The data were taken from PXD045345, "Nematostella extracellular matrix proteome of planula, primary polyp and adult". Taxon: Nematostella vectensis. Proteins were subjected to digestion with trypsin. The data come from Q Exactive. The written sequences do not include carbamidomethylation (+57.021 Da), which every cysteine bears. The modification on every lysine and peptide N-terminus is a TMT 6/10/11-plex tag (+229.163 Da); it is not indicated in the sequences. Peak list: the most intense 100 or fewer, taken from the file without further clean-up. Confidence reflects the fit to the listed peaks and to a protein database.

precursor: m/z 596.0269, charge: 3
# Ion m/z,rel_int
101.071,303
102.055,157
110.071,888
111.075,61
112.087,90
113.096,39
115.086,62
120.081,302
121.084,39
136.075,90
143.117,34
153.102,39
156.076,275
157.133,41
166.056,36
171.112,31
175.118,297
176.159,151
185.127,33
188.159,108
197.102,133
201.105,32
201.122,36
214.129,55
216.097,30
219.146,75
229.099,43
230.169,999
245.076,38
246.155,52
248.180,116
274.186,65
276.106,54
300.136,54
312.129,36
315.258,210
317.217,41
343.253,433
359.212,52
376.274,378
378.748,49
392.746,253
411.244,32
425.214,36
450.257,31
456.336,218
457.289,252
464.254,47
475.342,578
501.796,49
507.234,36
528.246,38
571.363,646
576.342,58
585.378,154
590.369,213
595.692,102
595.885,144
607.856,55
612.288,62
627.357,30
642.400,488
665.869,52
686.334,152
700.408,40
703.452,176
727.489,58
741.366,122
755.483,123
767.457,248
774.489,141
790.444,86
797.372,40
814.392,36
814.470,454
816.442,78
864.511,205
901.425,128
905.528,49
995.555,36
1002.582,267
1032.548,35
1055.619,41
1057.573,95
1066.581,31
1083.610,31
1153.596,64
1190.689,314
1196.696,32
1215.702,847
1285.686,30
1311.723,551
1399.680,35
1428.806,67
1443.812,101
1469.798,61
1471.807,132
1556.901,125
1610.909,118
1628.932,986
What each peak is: 112.087 [immonium R-NH3], 230.169 [cleaved tag], 300.136 [internal PMA], 315.258 [a1], 343.253 [b1], 376.274 [y1], 392.746 [b5++], 456.336 [b2], 475.342 [y2], 501.796 [y7++], 528.246 [internal PMALD], 571.363 [b3], 590.369 [y3], 665.869 [y10++], 703.452 [y4], 767.457 [b5-NH3], 774.489 [y5], 864.511 [b6-NH3], 905.528 [y6], 995.555 [b7-NH3], 1002.582 [y7], 1055.619 [a8], 1066.581 [b8-NH3], 1083.610 [b8], 1196.696 [b9], 1215.702 [y9], 1311.723 [b10], 1443.812 [y11]
Call: IIDGRPMALDVK, probability 99%
Explained intensity: 44%; Bonds covered: 10 of 11; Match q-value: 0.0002; Taxon: Nematostella vectensis; Residues whose order the peaks leave open: G4-R5